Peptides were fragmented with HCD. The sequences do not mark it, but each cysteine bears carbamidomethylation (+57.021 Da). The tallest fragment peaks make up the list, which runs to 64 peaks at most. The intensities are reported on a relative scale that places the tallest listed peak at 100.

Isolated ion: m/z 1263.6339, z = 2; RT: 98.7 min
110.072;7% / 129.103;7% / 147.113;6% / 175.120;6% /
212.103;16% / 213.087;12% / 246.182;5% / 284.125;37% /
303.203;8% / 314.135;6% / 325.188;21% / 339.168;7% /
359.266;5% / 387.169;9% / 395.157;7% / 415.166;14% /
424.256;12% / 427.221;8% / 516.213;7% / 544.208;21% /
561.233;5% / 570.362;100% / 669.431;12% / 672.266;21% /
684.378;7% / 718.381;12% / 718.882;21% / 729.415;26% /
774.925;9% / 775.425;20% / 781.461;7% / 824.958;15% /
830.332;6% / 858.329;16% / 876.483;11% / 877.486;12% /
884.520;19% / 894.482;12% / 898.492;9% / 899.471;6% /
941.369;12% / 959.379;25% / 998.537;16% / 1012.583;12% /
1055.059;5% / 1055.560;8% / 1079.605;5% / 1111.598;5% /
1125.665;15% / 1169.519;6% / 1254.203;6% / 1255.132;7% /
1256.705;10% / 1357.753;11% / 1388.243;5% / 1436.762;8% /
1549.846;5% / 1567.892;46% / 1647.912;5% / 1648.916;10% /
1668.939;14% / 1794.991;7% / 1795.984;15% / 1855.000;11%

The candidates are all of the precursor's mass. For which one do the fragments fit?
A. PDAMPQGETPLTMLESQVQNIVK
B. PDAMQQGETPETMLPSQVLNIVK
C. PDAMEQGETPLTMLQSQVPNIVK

C - PDAMEQGETPLTMLQSQVPNIVK. Ion types: b and y; matched: 6 for A, 6 for B and 21 for C.

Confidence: very high, 99%
Labelled peaks: 129.103 is y1-H2O | 147.113 is y1 | 212.103 is internal PN | 213.087 is b2 | 246.182 is y2 | 284.125 is b3 | 325.188 is internal QVP | 359.266 is y3 | 387.169 is a4 | 415.166 is b4 | 424.256 is internal VPNI | 516.213 is a5 | 544.208 is b5 | 570.362 is y5 | 669.431 is y6 | 672.266 is b6 | 684.378 is internal PLTMLQ | 830.332 is a8 | 858.329 is b8 | 884.520 is y8 | 941.369 is b9-H2O | 959.379 is b9 | 1012.583 is y9 | 1125.665 is y10 | 1169.519 is b11 | 1255.132 is p-NH3^2 | 1256.705 is y11 | 1357.753 is y12 | 1567.892 is y14 | 1668.939 is y15 | 1855.000 is y17